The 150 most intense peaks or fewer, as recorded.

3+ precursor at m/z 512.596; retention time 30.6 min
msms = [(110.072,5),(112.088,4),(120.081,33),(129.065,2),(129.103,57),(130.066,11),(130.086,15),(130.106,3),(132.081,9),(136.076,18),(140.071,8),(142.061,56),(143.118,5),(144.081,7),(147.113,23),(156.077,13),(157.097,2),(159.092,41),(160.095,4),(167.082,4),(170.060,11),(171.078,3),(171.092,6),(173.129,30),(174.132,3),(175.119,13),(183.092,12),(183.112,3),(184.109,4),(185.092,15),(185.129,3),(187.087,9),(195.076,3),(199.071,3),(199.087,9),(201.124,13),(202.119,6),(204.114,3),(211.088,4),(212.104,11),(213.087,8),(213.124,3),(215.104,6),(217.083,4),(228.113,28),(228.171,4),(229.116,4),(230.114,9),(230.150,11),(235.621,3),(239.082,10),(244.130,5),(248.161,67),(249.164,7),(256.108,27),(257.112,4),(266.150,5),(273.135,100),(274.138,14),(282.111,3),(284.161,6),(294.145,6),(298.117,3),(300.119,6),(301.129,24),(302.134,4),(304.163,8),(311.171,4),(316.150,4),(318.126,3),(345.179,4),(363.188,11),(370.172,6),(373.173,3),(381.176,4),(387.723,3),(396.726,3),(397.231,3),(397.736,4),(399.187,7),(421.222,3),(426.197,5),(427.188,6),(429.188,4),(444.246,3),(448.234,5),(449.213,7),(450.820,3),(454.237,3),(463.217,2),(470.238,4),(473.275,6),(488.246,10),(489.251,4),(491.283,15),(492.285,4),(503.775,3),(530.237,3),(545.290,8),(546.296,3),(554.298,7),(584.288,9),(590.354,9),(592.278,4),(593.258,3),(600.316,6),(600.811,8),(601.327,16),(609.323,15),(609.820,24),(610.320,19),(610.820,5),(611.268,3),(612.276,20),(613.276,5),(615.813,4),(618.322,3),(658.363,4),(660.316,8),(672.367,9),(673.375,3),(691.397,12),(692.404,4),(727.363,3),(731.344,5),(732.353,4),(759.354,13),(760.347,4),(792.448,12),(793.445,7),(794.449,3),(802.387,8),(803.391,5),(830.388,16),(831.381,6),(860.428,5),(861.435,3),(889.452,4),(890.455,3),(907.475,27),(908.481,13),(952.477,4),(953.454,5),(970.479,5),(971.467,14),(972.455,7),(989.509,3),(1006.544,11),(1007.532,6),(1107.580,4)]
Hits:
  (+57.02)-GWQTVDTTVKDTK 70%
Neutral mass: 1534.766 Da
Fragment ions: 129.103 [y(1)-H2O], 130.086 [y(1)-NH3], 130.106 [y(1)-H2O isotope], 147.113 [y(1)], 159.092 [imm W], 160.095 [imm W isotope], 230.150 [y(2)-H2O], 248.161 [y(2)], 249.164 [y(2) isotope], 273.135 [a(2)], 274.138 [a(2) isotope], 301.129 [b(2)], 302.134 [b(2) isotope], 316.150 [int(TVD)], 345.179 [y(3)-H2O], 363.188 [y(3)], 387.723 [y(7)-H2O++], 396.726 [y(7)++], 429.188 [b(3)], 444.246 [int(TVKD)], 454.237 [y(8)++], 473.275 [y(4)-H2O], 491.283 [y(4)], 492.285 [y(4) isotope], 503.775 [y(9)++], 530.237 [b(4)], 545.290 [y(10)-H2O++], 554.298 [y(10)++], 590.354 [y(5)], 609.323 [y(11)-H2O++], 609.820 [y(11)-NH3++], 610.320 [y(11)-NH3++ isotope], 610.820 [y(11)-NH3++ 2nd isotope], 612.276 [b(5)-NH3], 613.276 [b(5)-NH3 isotope], 618.322 [y(11)++], 691.397 [y(6)], 692.404 [y(6) isotope], 792.448 [y(7)], 793.445 [y(7) isotope], 794.449 [y(7) 2nd isotope], 907.475 [y(8)], 908.481 [y(8) isotope], 989.509 [y(9)-NH3], 1006.544 [y(9)]

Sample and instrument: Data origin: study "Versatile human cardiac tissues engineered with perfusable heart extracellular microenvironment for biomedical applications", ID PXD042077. Organism(s): Sus scrofa domesticus. The proteins had been digested by trypsin. Spectra were recorded on Q Exactive HF using HCD fragmentation.